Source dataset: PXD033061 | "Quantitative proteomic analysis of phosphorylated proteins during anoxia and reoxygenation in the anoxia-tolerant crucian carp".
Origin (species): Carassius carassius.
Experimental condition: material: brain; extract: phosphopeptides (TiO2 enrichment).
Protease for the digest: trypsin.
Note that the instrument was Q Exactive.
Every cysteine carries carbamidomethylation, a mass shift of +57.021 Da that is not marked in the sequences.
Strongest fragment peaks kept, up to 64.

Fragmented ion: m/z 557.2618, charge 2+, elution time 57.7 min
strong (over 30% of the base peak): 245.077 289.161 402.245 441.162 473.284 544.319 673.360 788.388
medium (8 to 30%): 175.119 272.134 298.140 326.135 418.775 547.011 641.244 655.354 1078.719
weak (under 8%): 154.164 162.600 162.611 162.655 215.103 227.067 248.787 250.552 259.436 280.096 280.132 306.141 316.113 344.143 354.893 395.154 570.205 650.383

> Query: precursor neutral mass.
1112.509 Da, obtained as 2 × (m/z − 1.00728).

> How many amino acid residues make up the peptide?
10 amino acid residues.

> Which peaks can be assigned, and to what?
175.12 y1+; 215.10 int DV; 227.07 b2+; 245.08 int DE; 272.13 y2-NH3+; 289.16 y2+; 298.14 a3+; 316.11 int DEA; 326.14 b3+; 344.14 int VDE; 402.25 y3+; 441.16 b4+; 473.28 y4+; 544.32 y5+; 570.21 b5+; 641.24 b6+; 655.35 y6-H2O+; 673.36 y6+; 788.39 y7+

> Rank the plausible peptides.
(pyro)-QDVDEAALNR (confidence 99%)

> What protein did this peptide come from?
Glial fibrillary acidic protein (gfap, P48677, Carassius auratus), residues 107 to 116; the same sequence is also encoded elsewhere (other genes: 2).

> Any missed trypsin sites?
The peptide contains none.